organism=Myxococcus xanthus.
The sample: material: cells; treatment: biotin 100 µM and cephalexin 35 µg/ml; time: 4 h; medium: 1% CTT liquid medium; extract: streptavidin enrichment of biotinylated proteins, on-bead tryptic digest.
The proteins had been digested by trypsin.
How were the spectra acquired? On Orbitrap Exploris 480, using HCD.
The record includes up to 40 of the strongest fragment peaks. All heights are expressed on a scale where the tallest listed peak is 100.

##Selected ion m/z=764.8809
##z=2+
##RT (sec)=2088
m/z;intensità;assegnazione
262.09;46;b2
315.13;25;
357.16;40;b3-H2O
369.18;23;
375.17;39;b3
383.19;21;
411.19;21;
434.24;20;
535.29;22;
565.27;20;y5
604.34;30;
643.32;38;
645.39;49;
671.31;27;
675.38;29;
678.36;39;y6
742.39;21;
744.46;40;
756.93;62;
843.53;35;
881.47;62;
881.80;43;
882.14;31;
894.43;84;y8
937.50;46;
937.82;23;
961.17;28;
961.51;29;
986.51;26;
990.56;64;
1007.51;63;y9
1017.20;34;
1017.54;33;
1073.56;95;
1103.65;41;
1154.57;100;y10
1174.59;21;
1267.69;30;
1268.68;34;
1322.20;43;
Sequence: C[Carbamidomethyl]TIFLTDLGDFAR 0.90
PTMs: carbamidomethylation on C1 | Calculated monoisotopic mass: 1527.7392 Da | Error: +5.3 ppm | Bonds covered: 6 of 12
Further peaks fit a co-eluting peptide: VAAPPPAATPAAPAPAAEKPVEKPGHQVTSPFVGTFYR/5 at m/z 765.81, with b7 604.34, y5 643.32, b8 675.38, y8 986.51, y10 1174.59